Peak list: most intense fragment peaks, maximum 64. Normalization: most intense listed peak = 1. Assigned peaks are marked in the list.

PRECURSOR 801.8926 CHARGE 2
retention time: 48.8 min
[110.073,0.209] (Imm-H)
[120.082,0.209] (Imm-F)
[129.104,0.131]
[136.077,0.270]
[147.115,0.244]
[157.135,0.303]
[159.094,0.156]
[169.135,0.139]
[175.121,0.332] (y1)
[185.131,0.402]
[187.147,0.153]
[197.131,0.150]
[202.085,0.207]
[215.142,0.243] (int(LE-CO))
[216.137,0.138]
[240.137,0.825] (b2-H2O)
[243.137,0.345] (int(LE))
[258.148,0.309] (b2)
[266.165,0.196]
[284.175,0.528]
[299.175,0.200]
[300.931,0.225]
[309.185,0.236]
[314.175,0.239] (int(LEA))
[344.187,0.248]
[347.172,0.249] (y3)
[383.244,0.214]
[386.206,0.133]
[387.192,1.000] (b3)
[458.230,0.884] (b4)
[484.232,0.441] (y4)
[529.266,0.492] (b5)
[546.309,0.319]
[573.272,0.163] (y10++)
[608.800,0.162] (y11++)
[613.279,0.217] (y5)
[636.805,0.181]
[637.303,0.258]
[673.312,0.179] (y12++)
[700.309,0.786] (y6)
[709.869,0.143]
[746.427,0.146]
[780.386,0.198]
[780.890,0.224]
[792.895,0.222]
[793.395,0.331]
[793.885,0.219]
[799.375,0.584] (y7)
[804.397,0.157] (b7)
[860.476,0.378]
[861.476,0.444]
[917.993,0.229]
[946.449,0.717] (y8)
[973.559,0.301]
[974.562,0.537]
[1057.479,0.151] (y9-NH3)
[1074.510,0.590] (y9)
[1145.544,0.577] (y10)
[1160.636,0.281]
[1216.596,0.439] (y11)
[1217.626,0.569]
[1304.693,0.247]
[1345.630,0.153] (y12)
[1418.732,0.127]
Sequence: (+43.01)-TLEAAQFVSEHGDR (90%)
Modified residues: carbamylation on the N-terminus
Calculated mass: 1601.7434 Da
Mass error: +17.0 ppm
Intensity explained: 53%
Bond coverage: 11 of 13
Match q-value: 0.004
Precursor neutral mass: 1601.771 Da

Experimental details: Digestion: trypsin. The spectra come from Q Exactive HF-X, and fragmentation was by HCD.